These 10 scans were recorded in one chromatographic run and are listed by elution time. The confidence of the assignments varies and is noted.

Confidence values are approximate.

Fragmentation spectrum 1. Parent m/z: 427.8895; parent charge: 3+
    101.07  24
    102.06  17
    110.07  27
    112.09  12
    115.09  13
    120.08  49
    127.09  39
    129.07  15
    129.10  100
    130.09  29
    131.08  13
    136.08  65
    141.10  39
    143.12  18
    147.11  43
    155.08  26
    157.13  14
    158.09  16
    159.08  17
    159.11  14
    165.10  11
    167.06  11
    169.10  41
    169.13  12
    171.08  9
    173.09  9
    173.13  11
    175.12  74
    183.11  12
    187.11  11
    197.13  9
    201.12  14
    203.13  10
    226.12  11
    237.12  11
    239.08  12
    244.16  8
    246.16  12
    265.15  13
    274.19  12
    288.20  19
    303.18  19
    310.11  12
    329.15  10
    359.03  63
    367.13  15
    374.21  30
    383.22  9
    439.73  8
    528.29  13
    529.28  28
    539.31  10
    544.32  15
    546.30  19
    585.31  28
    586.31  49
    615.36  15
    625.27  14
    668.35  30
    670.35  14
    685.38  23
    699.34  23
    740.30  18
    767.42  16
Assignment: VSAQ[Deamidated]QVQ[Deamidated]GVHAR
ID confidence: 50%
Other contenders: VSAQQ[Deamidated]VQ[Deamidated]GVHAR 45%
Observed mass: 1280.647 Da
What each peak is (top candidate):
    101.07  24 (immonium Q)
    102.06  17 (none)
    110.07  27 (immonium H)
    112.09  12 (immonium R-NH3)
    115.09  13 (none)
    120.08  49 (none)
    127.09  39 (none)
    129.07  15 (none)
    129.10  100 (none)
    130.09  29 (none)
    131.08  13 (none)
    136.08  65 (none)
    141.10  39 (none)
    143.12  18 (none)
    147.11  43 (none)
    155.08  26 (none)
    157.13  14 (none)
    158.09  16 (y1-NH3)
    159.08  17 (none)
    159.11  14 (a2)
    165.10  11 (none)
    167.06  11 (none)
    169.10  41 (b2-H2O)
    169.13  12 (none)
    171.08  9 (none)
    173.09  9 (none)
    173.13  11 (none)
    175.12  74 (y1)
    183.11  12 (none)
    187.11  11 (b2)
    197.13  9 (none)
    201.12  14 (none)
    203.13  10 (none)
    226.12  11 (none)
    237.12  11 (none)
    239.08  12 (none)
    244.16  8 (none)
    246.16  12 (y2)
    265.15  13 (none)
    274.19  12 (none)
    288.20  19 (none)
    303.18  19 (none)
    310.11  12 (none)
    329.15  10 (none)
    359.03  63 (none)
    367.13  15 (none)
    374.21  30 (none)
    383.22  9 (y3)
    439.73  8 (y8-NH3²⁺)
    528.29  13 (none)
    529.28  28 (none)
    539.31  10 (none)
    544.32  15 (none)
    546.30  19 (none)
    585.31  28 (none)
    586.31  49 (none)
    615.36  15 (none)
    625.27  14 (none)
    668.35  30 (y6)
    670.35  14 (none)
    685.38  23 (none)
    699.34  23 (none)
    740.30  18 (none)
    767.42  16 (y7)

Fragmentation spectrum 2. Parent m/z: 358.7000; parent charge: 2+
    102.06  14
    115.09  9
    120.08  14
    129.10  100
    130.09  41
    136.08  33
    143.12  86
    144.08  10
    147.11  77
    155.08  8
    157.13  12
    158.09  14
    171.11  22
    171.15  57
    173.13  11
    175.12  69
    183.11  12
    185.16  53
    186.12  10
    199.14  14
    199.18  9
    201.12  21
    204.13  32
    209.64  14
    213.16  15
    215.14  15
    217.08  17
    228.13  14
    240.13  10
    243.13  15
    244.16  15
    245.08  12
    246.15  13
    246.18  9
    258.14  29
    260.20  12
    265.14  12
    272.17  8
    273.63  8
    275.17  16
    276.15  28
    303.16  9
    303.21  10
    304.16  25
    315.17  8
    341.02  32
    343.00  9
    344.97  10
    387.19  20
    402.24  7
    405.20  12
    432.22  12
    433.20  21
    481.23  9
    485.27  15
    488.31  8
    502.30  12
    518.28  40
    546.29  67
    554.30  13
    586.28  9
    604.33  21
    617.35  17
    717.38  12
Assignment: LGLGNN[Deamidated]K
ID confidence: 80%
Other contenders: LGLGN[Deamidated]NK 15%
Observed mass: 715.385 Da
What each peak is (top candidate):
    102.06  14 (none)
    115.09  9 (none)
    120.08  14 (none)
    129.10  100 (y1-H2O)
    130.09  41 (y1-NH3)
    136.08  33 (none)
    143.12  86 (a2)
    144.08  10 (none)
    147.11  77 (y1)
    155.08  8 (none)
    157.13  12 (none)
    158.09  14 (none)
    171.11  22 (b2)
    171.15  57 (none)
    173.13  11 (none)
    175.12  69 (none)
    183.11  12 (none)
    185.16  53 (none)
    186.12  10 (none)
    199.14  14 (none)
    199.18  9 (none)
    201.12  21 (none)
    204.13  32 (none)
    209.64  14 (none)
    213.16  15 (none)
    215.14  15 (none)
    217.08  17 (none)
    228.13  14 (internal GLG)
    240.13  10 (none)
    243.13  15 (none)
    244.16  15 (none)
    245.08  12 (none)
    246.15  13 (none)
    246.18  9 (none)
    258.14  29 (none)
    260.20  12 (none)
    265.14  12 (y5-NH3²⁺)
    272.17  8 (none)
    273.63  8 (none)
    275.17  16 (none)
    276.15  28 (none)
    303.16  9 (none)
    303.21  10 (none)
    304.16  25 (none)
    315.17  8 (none)
    341.02  32 (none)
    343.00  9 (none)
    344.97  10 (none)
    387.19  20 (none)
    402.24  7 (none)
    405.20  12 (none)
    432.22  12 (none)
    433.20  21 (y4)
    481.23  9 (none)
    485.27  15 (none)
    488.31  8 (none)
    502.30  12 (none)
    518.28  40 (none)
    546.29  67 (y5)
    554.30  13 (none)
    586.28  9 (y6-NH3)
    604.33  21 (none)
    617.35  17 (none)
    717.38  12 (none)

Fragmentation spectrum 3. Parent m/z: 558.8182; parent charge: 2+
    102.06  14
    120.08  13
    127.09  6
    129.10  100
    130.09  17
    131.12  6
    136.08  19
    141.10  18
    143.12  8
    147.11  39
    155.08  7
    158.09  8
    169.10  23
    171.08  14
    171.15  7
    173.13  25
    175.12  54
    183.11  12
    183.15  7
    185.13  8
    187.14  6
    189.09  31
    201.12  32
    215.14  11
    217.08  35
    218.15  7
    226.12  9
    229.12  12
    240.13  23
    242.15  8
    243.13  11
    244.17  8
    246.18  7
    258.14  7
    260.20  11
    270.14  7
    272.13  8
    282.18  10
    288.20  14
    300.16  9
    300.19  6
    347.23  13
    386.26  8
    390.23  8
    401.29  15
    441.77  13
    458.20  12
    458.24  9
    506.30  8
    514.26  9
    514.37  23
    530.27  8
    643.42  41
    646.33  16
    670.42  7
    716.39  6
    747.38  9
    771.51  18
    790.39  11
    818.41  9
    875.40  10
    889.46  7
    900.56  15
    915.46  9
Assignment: SEEKEILIR
ID confidence: 99%
Modifications: none | Chemical formula: C48H85N13O17 | Monoisotopic mass: 1115.6186 Da | Observed mass: 1115.622 Da | Residues the ladder does not order: S1-E2
What each peak is:
    102.06  14 (immonium E)
    120.08  13 (none)
    127.09  6 (none)
    129.10  100 (none)
    130.09  17 (none)
    131.12  6 (none)
    136.08  19 (none)
    141.10  18 (none)
    143.12  8 (none)
    147.11  39 (none)
    155.08  7 (none)
    158.09  8 (y1-NH3)
    169.10  23 (none)
    171.08  14 (none)
    171.15  7 (none)
    173.13  25 (none)
    175.12  54 (y1)
    183.11  12 (none)
    183.15  7 (none)
    185.13  8 (none)
    187.14  6 (none)
    189.09  31 (a2)
    201.12  32 (none)
    215.14  11 (none)
    217.08  35 (b2)
    218.15  7 (none)
    226.12  9 (none)
    229.12  12 (none)
    240.13  23 (none)
    242.15  8 (none)
    243.13  11 (none)
    244.17  8 (none)
    246.18  7 (none)
    258.14  7 (none)
    260.20  11 (none)
    270.14  7 (none)
    272.13  8 (none)
    282.18  10 (none)
    288.20  14 (y2)
    300.16  9 (none)
    300.19  6 (none)
    347.23  13 (none)
    386.26  8 (y6²⁺)
    390.23  8 (none)
    401.29  15 (y3)
    441.77  13 (y7-H2O²⁺)
    458.20  12 (none)
    458.24  9 (none)
    506.30  8 (y8-H2O²⁺)
    514.26  9 (none)
    514.37  23 (y4)
    530.27  8 (none)
    643.42  41 (y5)
    646.33  16 (none)
    670.42  7 (none)
    716.39  6 (none)
    747.38  9 (none)
    771.51  18 (y6)
    790.39  11 (none)
    818.41  9 (none)
    875.40  10 (none)
    889.46  7 (none)
    900.56  15 (y7)
    915.46  9 (none)

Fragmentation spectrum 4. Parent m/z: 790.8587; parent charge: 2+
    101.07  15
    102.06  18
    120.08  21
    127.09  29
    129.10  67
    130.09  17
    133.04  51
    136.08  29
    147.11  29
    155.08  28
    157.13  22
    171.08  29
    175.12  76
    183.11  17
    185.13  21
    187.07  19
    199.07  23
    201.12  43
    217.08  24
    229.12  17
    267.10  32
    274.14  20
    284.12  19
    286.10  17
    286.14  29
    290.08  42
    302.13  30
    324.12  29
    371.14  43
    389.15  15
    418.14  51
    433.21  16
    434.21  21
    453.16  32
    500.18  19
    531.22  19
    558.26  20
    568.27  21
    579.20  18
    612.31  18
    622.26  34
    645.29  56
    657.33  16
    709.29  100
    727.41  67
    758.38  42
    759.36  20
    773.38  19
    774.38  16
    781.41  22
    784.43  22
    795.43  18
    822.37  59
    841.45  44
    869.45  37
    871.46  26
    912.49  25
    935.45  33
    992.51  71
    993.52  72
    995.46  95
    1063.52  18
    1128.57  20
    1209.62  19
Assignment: Q[Deamidated]VC[Carbamidomethyl]EQLISGQM[Oxidation]N[Deamidated]R
ID confidence: 75%
Other contenders: Q[Deamidated]VC[Carbamidomethyl]EQLISGQ[Deamidated]M[Oxidation]NR 20%
Observed mass: 1579.703 Da
What each peak is (top candidate):
    101.07  15 (immonium Q)
    102.06  18 (a1)
    120.08  21 (none)
    127.09  29 (none)
    129.10  67 (none)
    130.09  17 (none)
    133.04  51 (immonium C(cam))
    136.08  29 (none)
    147.11  29 (none)
    155.08  28 (none)
    157.13  22 (none)
    171.08  29 (none)
    175.12  76 (y1)
    183.11  17 (none)
    185.13  21 (none)
    187.07  19 (none)
    199.07  23 (none)
    201.12  43 (a2)
    217.08  24 (none)
    229.12  17 (b2)
    267.10  32 (none)
    274.14  20 (none)
    284.12  19 (none)
    286.10  17 (none)
    286.14  29 (none)
    290.08  42 (none)
    302.13  30 (none)
    324.12  29 (none)
    371.14  43 (b3-H2O)
    389.15  15 (b3)
    418.14  51 (internal C[Carbamidomethyl]EQ)
    433.21  16 (none)
    434.21  21 (none)
    453.16  32 (none)
    500.18  19 (b4-H2O)
    531.22  19 (internal C[Carbamidomethyl]EQL)
    558.26  20 (y5-CH4SO)
    568.27  21 (none)
    579.20  18 (none)
    612.31  18 (none)
    622.26  34 (y5)
    645.29  56 (y6-CH4SO)
    657.33  16 (none)
    709.29  100 (y6)
    727.41  67 (none)
    758.38  42 (y7-CH4SO)
    759.36  20 (none)
    773.38  19 (none)
    774.38  16 (none)
    781.41  22 (none)
    784.43  22 (none)
    795.43  18 (none)
    822.37  59 (y7)
    841.45  44 (none)
    869.45  37 (none)
    871.46  26 (y8-CH4SO)
    912.49  25 (none)
    935.45  33 (y8)
    992.51  71 (none)
    993.52  72 (none)
    995.46  95 (none)
    1063.52  18 (y9)
    1128.57  20 (none)
    1209.62  19 (none)

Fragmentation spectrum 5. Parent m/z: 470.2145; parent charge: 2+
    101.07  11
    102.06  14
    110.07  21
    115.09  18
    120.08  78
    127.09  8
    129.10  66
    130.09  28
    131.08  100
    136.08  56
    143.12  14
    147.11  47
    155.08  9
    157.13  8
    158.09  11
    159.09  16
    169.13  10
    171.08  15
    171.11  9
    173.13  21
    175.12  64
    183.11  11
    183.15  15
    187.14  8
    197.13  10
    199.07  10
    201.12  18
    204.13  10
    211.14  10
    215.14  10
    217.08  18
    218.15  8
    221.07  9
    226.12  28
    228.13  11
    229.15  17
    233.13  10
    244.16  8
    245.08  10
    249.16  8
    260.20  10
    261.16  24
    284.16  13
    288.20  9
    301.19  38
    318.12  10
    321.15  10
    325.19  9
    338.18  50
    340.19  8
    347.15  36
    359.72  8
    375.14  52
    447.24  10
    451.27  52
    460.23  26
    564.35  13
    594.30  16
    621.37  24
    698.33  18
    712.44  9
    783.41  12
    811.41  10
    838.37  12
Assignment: TN[Deamidated]EFWNK
ID confidence: 99%
Modifications: deamidation on N2 | Chemical formula: C43H58N10O14 | Monoisotopic mass: 938.4134 Da | Observed mass: 938.414 Da | Residues the ladder does not order: none
What each peak is:
    101.07  11 (none)
    102.06  14 (immonium E)
    110.07  21 (none)
    115.09  18 (none)
    120.08  78 (immonium F)
    127.09  8 (none)
    129.10  66 (y1-H2O)
    130.09  28 (y1-NH3)
    131.08  100 (none)
    136.08  56 (none)
    143.12  14 (none)
    147.11  47 (y1)
    155.08  9 (none)
    157.13  8 (none)
    158.09  11 (none)
    159.09  16 (immonium W)
    169.13  10 (none)
    171.08  15 (none)
    171.11  9 (none)
    173.13  21 (none)
    175.12  64 (none)
    183.11  11 (none)
    183.15  15 (none)
    187.14  8 (none)
    197.13  10 (none)
    199.07  10 (b2-H2O)
    201.12  18 (none)
    204.13  10 (none)
    211.14  10 (none)
    215.14  10 (none)
    217.08  18 (b2)
    218.15  8 (none)
    221.07  9 (none)
    226.12  28 (none)
    228.13  11 (none)
    229.15  17 (none)
    233.13  10 (none)
    244.16  8 (none)
    245.08  10 (none)
    249.16  8 (none)
    260.20  10 (none)
    261.16  24 (y2)
    284.16  13 (none)
    288.20  9 (none)
    301.19  38 (none)
    318.12  10 (none)
    321.15  10 (none)
    325.19  9 (none)
    338.18  50 (none)
    340.19  8 (none)
    347.15  36 (none)
    359.72  8 (none)
    375.14  52 (none)
    447.24  10 (y3)
    451.27  52 (none)
    460.23  26 (none)
    564.35  13 (none)
    594.30  16 (y4)
    621.37  24 (none)
    698.33  18 (none)
    712.44  9 (none)
    783.41  12 (none)
    811.41  10 (none)
    838.37  12 (y6)

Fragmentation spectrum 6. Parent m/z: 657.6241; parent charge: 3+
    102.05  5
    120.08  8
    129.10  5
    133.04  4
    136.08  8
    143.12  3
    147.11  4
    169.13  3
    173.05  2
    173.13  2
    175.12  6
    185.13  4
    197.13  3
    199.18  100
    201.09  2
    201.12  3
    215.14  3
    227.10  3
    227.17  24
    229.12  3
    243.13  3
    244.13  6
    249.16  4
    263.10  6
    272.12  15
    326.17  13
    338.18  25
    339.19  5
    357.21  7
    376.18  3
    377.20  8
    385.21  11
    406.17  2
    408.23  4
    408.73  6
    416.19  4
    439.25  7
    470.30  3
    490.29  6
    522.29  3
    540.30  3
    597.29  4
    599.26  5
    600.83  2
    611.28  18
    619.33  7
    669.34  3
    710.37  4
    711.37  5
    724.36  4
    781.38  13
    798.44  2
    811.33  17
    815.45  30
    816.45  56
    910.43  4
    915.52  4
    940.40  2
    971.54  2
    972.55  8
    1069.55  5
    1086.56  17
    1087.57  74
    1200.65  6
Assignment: LAAC[Carbamidomethyl]LEGN[Deamidated]C[Carbamidomethyl]AEGLGTN[Deamidated]YR
ID confidence: 85%
Modifications: carbamidomethylation on C4, deamidation on N8, carbamidomethylation on C9 and deamidation on N16 | Chemical formula: C80H127N23O31S2 | Monoisotopic mass: 1969.8510 Da | Observed mass: 1969.850 Da | Residues the ladder does not order: L1-A2, A3-C4, L5-A10, G14-N16
What each peak is:
    102.05  5 (immonium E)
    120.08  8 (none)
    129.10  5 (none)
    133.04  4 (immonium C(cam))
    136.08  8 (immonium Y)
    143.12  3 (none)
    147.11  4 (none)
    169.13  3 (none)
    173.05  2 (none)
    173.13  2 (none)
    175.12  6 (y1)
    185.13  4 (b2)
    197.13  3 (none)
    199.18  100 (none)
    201.09  2 (none)
    201.12  3 (none)
    215.14  3 (none)
    227.10  3 (none)
    227.17  24 (none)
    229.12  3 (none)
    243.13  3 (none)
    244.13  6 (none)
    249.16  4 (none)
    263.10  6 (none)
    272.12  15 (none)
    326.17  13 (none)
    338.18  25 (y2)
    339.19  5 (none)
    357.21  7 (none)
    376.18  3 (none)
    377.20  8 (none)
    385.21  11 (none)
    406.17  2 (none)
    408.23  4 (none)
    408.73  6 (none)
    416.19  4 (b4)
    439.25  7 (none)
    470.30  3 (none)
    490.29  6 (none)
    522.29  3 (none)
    540.30  3 (none)
    597.29  4 (none)
    599.26  5 (none)
    600.83  2 (none)
    611.28  18 (y5)
    619.33  7 (none)
    669.34  3 (none)
    710.37  4 (none)
    711.37  5 (none)
    724.36  4 (y6)
    781.38  13 (y7)
    798.44  2 (none)
    811.33  17 (none)
    815.45  30 (none)
    816.45  56 (none)
    910.43  4 (y8)
    915.52  4 (none)
    940.40  2 (none)
    971.54  2 (none)
    972.55  8 (none)
    1069.55  5 (none)
    1086.56  17 (none)
    1087.57  74 (none)
    1200.65  6 (none)

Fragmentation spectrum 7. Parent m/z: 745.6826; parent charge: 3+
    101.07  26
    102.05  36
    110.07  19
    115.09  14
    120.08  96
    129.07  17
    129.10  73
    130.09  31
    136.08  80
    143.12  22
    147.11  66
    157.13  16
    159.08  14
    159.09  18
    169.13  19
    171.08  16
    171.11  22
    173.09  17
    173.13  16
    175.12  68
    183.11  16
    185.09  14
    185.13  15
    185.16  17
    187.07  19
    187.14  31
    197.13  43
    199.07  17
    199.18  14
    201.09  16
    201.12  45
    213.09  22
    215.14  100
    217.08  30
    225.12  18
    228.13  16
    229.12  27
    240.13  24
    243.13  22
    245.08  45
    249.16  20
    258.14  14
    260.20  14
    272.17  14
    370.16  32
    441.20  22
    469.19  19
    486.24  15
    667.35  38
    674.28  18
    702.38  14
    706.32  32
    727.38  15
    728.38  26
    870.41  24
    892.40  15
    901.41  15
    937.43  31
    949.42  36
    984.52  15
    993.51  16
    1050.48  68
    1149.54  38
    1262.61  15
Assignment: ELN[Deamidated]Q[Deamidated]AGQETLVTGWGYHSSR
ID confidence: 70%
Other contenders: ELN[Deamidated]QAGQ[Deamidated]ETLVTGWGYHSSR 10%; ELNQ[Deamidated]AGQ[Deamidated]ETLVTGWGYHSSR 5%
Observed mass: 2234.026 Da
What each peak is (top candidate):
    101.07  26 (immonium Q)
    102.05  36 (a1)
    110.07  19 (immonium H)
    115.09  14 (none)
    120.08  96 (none)
    129.07  17 (none)
    129.10  73 (none)
    130.09  31 (none)
    136.08  80 (immonium Y)
    143.12  22 (none)
    147.11  66 (none)
    157.13  16 (none)
    159.08  14 (none)
    159.09  18 (immonium W)
    169.13  19 (none)
    171.08  16 (none)
    171.11  22 (none)
    173.09  17 (none)
    173.13  16 (none)
    175.12  68 (y1)
    183.11  16 (none)
    185.09  14 (none)
    185.13  15 (none)
    185.16  17 (none)
    187.07  19 (none)
    187.14  31 (none)
    197.13  43 (none)
    199.07  17 (none)
    199.18  14 (none)
    201.09  16 (none)
    201.12  45 (none)
    213.09  22 (none)
    215.14  100 (a2)
    217.08  30 (none)
    225.12  18 (b2-H2O)
    228.13  16 (none)
    229.12  27 (none)
    240.13  24 (internal VTG-H2O)
    243.13  22 (b2)
    245.08  45 (none)
    249.16  20 (none)
    258.14  14 (internal VTG)
    260.20  14 (none)
    272.17  14 (none)
    370.16  32 (none)
    441.20  22 (none)
    469.19  19 (b4-H2O)
    486.24  15 (y4)
    667.35  38 (none)
    674.28  18 (none)
    702.38  14 (none)
    706.32  32 (y6)
    727.38  15 (none)
    728.38  26 (none)
    870.41  24 (none)
    892.40  15 (y7)
    901.41  15 (none)
    937.43  31 (none)
    949.42  36 (y8)
    984.52  15 (none)
    993.51  16 (none)
    1050.48  68 (y9)
    1149.54  38 (y10)
    1262.61  15 (y11)

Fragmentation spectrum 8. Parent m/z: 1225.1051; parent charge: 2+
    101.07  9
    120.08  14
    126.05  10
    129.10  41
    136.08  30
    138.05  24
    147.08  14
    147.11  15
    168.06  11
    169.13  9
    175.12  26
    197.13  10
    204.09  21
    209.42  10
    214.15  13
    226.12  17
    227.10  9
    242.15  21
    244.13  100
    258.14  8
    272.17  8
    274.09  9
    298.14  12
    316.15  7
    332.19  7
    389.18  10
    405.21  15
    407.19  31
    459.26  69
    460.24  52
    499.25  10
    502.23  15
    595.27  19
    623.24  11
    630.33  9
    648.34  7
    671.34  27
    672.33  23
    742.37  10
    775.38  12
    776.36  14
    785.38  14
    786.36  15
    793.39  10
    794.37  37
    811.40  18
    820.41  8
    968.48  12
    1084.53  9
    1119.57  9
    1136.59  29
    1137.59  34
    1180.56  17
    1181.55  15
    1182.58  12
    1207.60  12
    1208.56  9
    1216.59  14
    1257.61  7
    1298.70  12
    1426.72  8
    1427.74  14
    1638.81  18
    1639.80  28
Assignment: QLYN[Deamidated]KYPDAVATWLNPDPSQK
ID confidence: 98%
Modifications: deamidation on N4 | Chemical formula: C112H165N27O35 | Monoisotopic mass: 2448.1961 Da | Observed mass: 2448.196 Da | Residues the ladder does not order: Q1-L2, N4-K5, P7-D8, A9-T12, W13-L14, P16-D17, P18-Q20
What each peak is:
    101.07  9 (a1)
    120.08  14 (none)
    126.05  10 (none)
    129.10  41 (y1-H2O)
    136.08  30 (immonium Y)
    138.05  24 (none)
    147.08  14 (none)
    147.11  15 (y1)
    168.06  11 (none)
    169.13  9 (none)
    175.12  26 (none)
    197.13  10 (none)
    204.09  21 (none)
    209.42  10 (none)
    214.15  13 (a2)
    226.12  17 (none)
    227.10  9 (none)
    242.15  21 (b2)
    244.13  100 (none)
    258.14  8 (y2-NH3)
    272.17  8 (none)
    274.09  9 (none)
    298.14  12 (none)
    316.15  7 (none)
    332.19  7 (none)
    389.18  10 (none)
    405.21  15 (b3)
    407.19  31 (internal YN[Deamidated]K)
    459.26  69 (y4)
    460.24  52 (none)
    499.25  10 (none)
    502.23  15 (b4-H2O)
    595.27  19 (none)
    623.24  11 (none)
    630.33  9 (b5-H2O)
    648.34  7 (b5)
    671.34  27 (y6)
    672.33  23 (none)
    742.37  10 (none)
    775.38  12 (none)
    776.36  14 (none)
    785.38  14 (y7)
    786.36  15 (none)
    793.39  10 (b6-H2O)
    794.37  37 (b6-NH3)
    811.40  18 (b6)
    820.41  8 (none)
    968.48  12 (none)
    1084.53  9 (y9)
    1119.57  9 (none)
    1136.59  29 (none)
    1137.59  34 (none)
    1180.56  17 (none)
    1181.55  15 (none)
    1182.58  12 (none)
    1207.60  12 (none)
    1208.56  9 (none)
    1216.59  14 (p-NH3²⁺)
    1257.61  7 (none)
    1298.70  12 (none)
    1426.72  8 (y13)
    1427.74  14 (none)
    1638.81  18 (y15)
    1639.80  28 (y15 isotope)

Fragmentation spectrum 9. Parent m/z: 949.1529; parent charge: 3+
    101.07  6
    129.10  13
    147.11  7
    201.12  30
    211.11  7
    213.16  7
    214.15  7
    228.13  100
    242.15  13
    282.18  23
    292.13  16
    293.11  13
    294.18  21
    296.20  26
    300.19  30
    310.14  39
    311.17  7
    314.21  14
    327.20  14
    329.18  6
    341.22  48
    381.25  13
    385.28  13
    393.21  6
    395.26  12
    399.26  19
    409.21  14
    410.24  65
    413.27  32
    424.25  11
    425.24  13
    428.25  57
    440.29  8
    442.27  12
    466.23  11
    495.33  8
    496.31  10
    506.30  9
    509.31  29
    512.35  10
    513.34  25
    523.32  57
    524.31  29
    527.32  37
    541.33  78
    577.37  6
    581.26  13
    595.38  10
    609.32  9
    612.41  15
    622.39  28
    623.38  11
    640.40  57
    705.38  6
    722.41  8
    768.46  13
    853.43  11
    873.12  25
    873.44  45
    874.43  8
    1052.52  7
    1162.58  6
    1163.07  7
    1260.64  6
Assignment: DLPPDTTLLDLQN[Deamidated]N[Deamidated]KITEIKDGDFK
ID confidence: 30%
Other contenders: DLPPDTTLLDLQ[Deamidated]NN[Deamidated]KITEIKDGDFK 20%; DLPPDTTLLDLQ[Deamidated]N[Deamidated]NKITEIKDGDFK 20%; DLPPDTTLLDLQNN[Deamidated]KITEIKDGDFK at M+1 10%
Observed mass: 2844.437 Da
What each peak is (top candidate):
    101.07  6 (immonium Q)
    129.10  13 (y1-H2O)
    147.11  7 (y1)
    201.12  30 (a2)
    211.11  7 (b2-H2O)
    213.16  7 (none)
    214.15  7 (none)
    228.13  100 (none)
    242.15  13 (none)
    282.18  23 (none)
    292.13  16 (none)
    293.11  13 (none)
    294.18  21 (y2)
    296.20  26 (none)
    300.19  30 (none)
    310.14  39 (none)
    311.17  7 (none)
    314.21  14 (none)
    327.20  14 (none)
    329.18  6 (none)
    341.22  48 (none)
    381.25  13 (none)
    385.28  13 (none)
    393.21  6 (none)
    395.26  12 (none)
    399.26  19 (none)
    409.21  14 (y3)
    410.24  65 (none)
    413.27  32 (none)
    424.25  11 (none)
    425.24  13 (none)
    428.25  57 (none)
    440.29  8 (none)
    442.27  12 (none)
    466.23  11 (y4)
    495.33  8 (none)
    496.31  10 (none)
    506.30  9 (none)
    509.31  29 (none)
    512.35  10 (none)
    513.34  25 (none)
    523.32  57 (none)
    524.31  29 (none)
    527.32  37 (none)
    541.33  78 (none)
    577.37  6 (none)
    581.26  13 (y5)
    595.38  10 (none)
    609.32  9 (none)
    612.41  15 (none)
    622.39  28 (none)
    623.38  11 (none)
    640.40  57 (none)
    705.38  6 (none)
    722.41  8 (none)
    768.46  13 (none)
    853.43  11 (b8)
    873.12  25 (none)
    873.44  45 (none)
    874.43  8 (none)
    1052.52  7 (y9)
    1162.58  6 (none)
    1163.07  7 (none)
    1260.64  6 (y22²⁺)

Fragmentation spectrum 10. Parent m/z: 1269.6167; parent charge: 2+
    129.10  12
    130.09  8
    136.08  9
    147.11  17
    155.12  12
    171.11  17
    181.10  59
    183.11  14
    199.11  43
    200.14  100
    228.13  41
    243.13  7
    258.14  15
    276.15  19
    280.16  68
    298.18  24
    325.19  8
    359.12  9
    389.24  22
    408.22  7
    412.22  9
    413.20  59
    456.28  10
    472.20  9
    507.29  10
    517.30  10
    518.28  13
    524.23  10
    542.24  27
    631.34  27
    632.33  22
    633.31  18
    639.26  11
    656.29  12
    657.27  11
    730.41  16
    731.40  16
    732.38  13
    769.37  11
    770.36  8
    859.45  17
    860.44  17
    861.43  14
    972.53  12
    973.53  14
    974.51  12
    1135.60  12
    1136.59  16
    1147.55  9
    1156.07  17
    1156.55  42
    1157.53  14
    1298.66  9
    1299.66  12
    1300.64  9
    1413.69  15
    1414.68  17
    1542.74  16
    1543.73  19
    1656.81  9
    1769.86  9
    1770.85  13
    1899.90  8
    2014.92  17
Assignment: NIPTVNENLEN[Deamidated]YYLEVN[Deamidated]QLEK
ID confidence: 30%
Other contenders: NIPTVNENLEN[Deamidated]YYLEVNQ[Deamidated]LEK 20%; NIPTVN[Deamidated]ENLEN[Deamidated]YYLEVNQLEK 15%; NIPTVNEN[Deamidated]LEN[Deamidated]YYLEVNQLEK 10%
Observed mass: 2537.219 Da
What each peak is (top candidate):
    129.10  12 (y1-H2O)
    130.09  8 (y1-NH3)
    136.08  9 (immonium Y)
    147.11  17 (y1)
    155.12  12 (none)
    171.11  17 (none)
    181.10  59 (none)
    183.11  14 (none)
    199.11  43 (none)
    200.14  100 (a2)
    228.13  41 (b2)
    243.13  7 (none)
    258.14  15 (y2-H2O)
    276.15  19 (y2)
    280.16  68 (internal PTV-H2O)
    298.18  24 (internal PTV)
    325.19  8 (b3)
    359.12  9 (none)
    389.24  22 (y3)
    408.22  7 (b4-H2O)
    412.22  9 (none)
    413.20  59 (none)
    456.28  10 (none)
    472.20  9 (none)
    507.29  10 (b5-H2O)
    517.30  10 (y4)
    518.28  13 (none)
    524.23  10 (none)
    542.24  27 (none)
    631.34  27 (none)
    632.33  22 (y5)
    633.31  18 (none)
    639.26  11 (none)
    656.29  12 (none)
    657.27  11 (none)
    730.41  16 (none)
    731.40  16 (y6)
    732.38  13 (none)
    769.37  11 (none)
    770.36  8 (none)
    859.45  17 (none)
    860.44  17 (y7)
    861.43  14 (none)
    972.53  12 (none)
    973.53  14 (y8)
    974.51  12 (none)
    1135.60  12 (none)
    1136.59  16 (y9)
    1147.55  9 (y19-NH3²⁺)
    1156.07  17 (y19²⁺)
    1156.55  42 (none)
    1157.53  14 (none)
    1298.66  9 (none)
    1299.66  12 (y10)
    1300.64  9 (none)
    1413.69  15 (none)
    1414.68  17 (y11)
    1542.74  16 (none)
    1543.73  19 (y12)
    1656.81  9 (y13)
    1769.86  9 (none)
    1770.85  13 (y14)
    1899.90  8 (y15)
    2014.92  17 (none)

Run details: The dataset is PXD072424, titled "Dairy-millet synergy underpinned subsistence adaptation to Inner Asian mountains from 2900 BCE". In terms of species, the sample is from Homo sapiens. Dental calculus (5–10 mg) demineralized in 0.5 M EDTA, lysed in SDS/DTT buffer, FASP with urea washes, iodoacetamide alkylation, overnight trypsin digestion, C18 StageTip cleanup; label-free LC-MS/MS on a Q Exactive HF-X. Recorded for this sample: material: dental calculus; extract: EDTA demineralization, FASP tryptic digest. enzyme=trypsin.